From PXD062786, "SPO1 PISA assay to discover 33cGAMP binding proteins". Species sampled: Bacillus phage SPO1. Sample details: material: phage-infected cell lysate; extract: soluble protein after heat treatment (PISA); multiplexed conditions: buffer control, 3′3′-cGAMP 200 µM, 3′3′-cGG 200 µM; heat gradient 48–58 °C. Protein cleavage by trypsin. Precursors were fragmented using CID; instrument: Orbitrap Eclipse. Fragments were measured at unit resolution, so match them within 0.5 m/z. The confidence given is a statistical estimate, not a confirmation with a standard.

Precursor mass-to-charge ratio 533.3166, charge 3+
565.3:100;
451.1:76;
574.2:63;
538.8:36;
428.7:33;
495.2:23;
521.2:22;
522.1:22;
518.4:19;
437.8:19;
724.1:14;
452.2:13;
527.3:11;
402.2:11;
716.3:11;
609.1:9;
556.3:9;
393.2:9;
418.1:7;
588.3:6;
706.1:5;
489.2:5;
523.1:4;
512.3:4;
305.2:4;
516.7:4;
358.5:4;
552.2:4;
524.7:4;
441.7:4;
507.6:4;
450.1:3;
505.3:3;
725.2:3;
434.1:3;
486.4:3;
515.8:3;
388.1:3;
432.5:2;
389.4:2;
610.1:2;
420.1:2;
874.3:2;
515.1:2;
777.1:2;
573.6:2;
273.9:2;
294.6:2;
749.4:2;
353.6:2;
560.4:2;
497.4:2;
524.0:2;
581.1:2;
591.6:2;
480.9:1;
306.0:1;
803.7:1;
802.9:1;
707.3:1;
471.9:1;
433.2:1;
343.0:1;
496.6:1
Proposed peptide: [+304.2071]-LAVQSADSAK[+304.2071]
Match probability: 99%
Chemical formula: C57[13C]14H122N14[15N]4O22
Share of listed intensity explained: 74%
Backbone bonds with an ion: 9 of 9
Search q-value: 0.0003
Precursor neutral mass: 1596.928 Da
Stretches of unproven order: none
Interpreted peaks: b9-H2O^2 at 565.3; y1 at 451.1; b9^2 at 574.2; b8^2 at 538.8; b6-H2O^2 at 428.7; b7^2 at 495.2; b6^2 at 437.8; y4 at 724.1; y1 13C at 452.2; precursor-H2O^3 at 527.3; b5^2 at 402.2; b4 at 716.3; y3 at 609.1; b5-H2O^2 at 393.2; b1 at 418.1; b3 at 588.3; b2 at 489.2; y6^2 at 441.7; y4 13C at 725.2; y1-NH3 at 434.1; y3 13C at 610.1; b6 at 874.3